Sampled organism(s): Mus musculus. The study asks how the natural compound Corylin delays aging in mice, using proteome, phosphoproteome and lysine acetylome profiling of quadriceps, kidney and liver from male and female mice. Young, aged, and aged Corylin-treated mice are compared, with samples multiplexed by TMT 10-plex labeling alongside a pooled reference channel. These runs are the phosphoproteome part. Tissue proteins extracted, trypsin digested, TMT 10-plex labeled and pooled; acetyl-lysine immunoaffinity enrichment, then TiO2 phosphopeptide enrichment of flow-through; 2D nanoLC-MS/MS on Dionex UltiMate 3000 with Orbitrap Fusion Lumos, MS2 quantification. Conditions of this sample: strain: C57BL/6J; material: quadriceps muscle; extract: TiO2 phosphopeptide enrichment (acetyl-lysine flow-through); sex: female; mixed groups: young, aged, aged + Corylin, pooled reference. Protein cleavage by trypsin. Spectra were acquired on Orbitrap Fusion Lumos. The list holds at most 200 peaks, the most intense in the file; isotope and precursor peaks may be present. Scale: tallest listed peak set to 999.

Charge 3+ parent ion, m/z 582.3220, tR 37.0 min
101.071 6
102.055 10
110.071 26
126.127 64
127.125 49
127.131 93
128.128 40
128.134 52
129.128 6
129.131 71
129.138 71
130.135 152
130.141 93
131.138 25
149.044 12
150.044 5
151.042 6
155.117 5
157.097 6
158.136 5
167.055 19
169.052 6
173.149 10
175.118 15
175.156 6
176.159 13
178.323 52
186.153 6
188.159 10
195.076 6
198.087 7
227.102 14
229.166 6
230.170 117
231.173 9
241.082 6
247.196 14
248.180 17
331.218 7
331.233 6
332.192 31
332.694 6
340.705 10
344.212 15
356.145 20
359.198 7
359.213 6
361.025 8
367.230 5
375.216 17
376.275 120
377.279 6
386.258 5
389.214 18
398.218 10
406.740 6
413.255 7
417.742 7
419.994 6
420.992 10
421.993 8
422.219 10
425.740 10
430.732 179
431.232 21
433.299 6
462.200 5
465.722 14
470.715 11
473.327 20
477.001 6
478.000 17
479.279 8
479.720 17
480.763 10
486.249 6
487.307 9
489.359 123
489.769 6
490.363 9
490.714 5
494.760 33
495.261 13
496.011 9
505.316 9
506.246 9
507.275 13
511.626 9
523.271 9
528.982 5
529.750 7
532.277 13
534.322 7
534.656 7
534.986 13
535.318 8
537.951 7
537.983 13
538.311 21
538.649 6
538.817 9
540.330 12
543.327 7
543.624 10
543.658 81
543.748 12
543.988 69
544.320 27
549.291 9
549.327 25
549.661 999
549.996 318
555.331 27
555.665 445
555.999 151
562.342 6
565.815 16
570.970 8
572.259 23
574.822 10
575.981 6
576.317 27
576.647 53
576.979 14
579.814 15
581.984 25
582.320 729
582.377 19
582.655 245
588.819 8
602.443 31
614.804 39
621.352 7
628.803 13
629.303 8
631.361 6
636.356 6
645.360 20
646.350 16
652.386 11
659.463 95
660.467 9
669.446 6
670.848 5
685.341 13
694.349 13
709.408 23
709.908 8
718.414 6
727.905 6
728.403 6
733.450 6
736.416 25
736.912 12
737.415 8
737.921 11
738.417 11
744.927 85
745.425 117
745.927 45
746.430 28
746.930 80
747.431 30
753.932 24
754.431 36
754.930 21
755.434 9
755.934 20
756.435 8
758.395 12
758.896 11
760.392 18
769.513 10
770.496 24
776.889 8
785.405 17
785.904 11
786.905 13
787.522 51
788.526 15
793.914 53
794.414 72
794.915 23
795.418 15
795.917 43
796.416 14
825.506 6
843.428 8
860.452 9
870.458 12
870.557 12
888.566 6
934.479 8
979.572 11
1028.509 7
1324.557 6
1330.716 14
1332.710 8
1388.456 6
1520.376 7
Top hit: (tmt)-NYRNT(ph)QGILK(tmt)
Posterior probability: 0.99
Theoretical neutral mass: 1743.9439 Da
Explained intensity: 61%
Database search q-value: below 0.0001
Precursor neutral mass: 1743.944 Da
Marked peaks:
y1 376.275
y2 489.359
y3 602.443
y4 659.463
y5 787.522
b1 344.212
b2 507.275
b3 2+ 332.192
b4 2+ 389.214
b5 2+ 479.720
b6 2+ 543.748
b7 2+ 572.259
b8 2+ 628.803
b9 2+ 685.341
y5-NH3 770.496
y6-H3PO4 870.557
y9-H3PO4 2+ 652.386
b3-H2O 645.360
b3-NH3 646.350
b4-NH3 760.392
b5-H3PO4 860.452
b5-H3PO4 2+ 430.732
b5-H2O 2+ 470.715
b6-H3PO4 2+ 494.760
b7-H3PO4 2+ 523.271
b8-H3PO4 2+ 579.814
b9-H3PO4 2+ 636.356
a2 479.279
precursor-H3PO4 3+ 549.661
precursor-H2O 3+ 576.317
precursor-NH3 3+ 576.647
precursor 3+ 582.320
immonium Q 101.071
intact tag 230.170
tag reporter 126.127
tag reporter 127.125
tag reporter 127.131
tag reporter 128.128
tag reporter 128.134
tag reporter 129.128
tag reporter 129.131
tag reporter 129.138
tag reporter 130.135
tag reporter 130.141
tag reporter 131.138
intact tag isotope 231.173
b3 2+ isotope 332.694
y1 isotope 377.279
b5-H3PO4 2+ isotope 431.232
y2 isotope 490.363
b6-H3PO4 2+ isotope 495.261
precursor-H3PO4 3+ isotope 549.996
precursor-NH3 3+ isotope 576.979
precursor 3+ isotope 582.655
b8 2+ isotope 629.303
y4 isotope 660.467
y5 isotope 788.526